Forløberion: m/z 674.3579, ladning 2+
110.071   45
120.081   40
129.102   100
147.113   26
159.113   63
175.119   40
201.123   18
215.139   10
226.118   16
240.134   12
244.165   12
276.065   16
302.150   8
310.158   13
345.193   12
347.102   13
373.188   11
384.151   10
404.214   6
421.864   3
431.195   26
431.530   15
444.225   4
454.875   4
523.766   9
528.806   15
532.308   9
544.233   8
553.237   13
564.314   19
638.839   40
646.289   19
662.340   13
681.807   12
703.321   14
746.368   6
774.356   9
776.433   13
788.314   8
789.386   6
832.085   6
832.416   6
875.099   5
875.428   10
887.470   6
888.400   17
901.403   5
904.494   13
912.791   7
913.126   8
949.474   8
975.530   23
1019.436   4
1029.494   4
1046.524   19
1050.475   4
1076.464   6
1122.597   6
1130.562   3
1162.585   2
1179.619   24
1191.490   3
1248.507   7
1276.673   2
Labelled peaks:
y1-H2O 129.10
Imm-F 120.08
y12²⁺ 638.84
y1 147.11
y11 1179.62
y9 975.53
y2-NH3 201.12
b3 226.12
b7 703.32
y8 904.49
y7 776.43
a4 345.19
b4 373.19
y5 532.31
PGF internal 302.15
y10 1122.60
y4 404.21
y8-NH3 887.47
b5 444.23
b11 1130.56
y12 1276.67
y11-NH3 1162.59
Proposed peptide: APGFAQMLKEGAK (prob. 0.99)
Mass error: -0.3 ppm | Cleavages seen: 11 of 12 | Source protein: T-complex protein 1 subunit theta (CCT8, P50990) | Residues: 8-20 | Taxon: Homo sapiens

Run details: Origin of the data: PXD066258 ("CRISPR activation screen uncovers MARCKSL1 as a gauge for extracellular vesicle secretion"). The material is from Homo sapiens. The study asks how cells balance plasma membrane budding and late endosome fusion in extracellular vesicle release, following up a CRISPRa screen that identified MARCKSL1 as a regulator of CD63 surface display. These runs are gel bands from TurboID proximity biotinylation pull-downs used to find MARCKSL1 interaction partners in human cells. Enzymatic digestion was performed using trypsin. How were the ions fragmented? By HCD.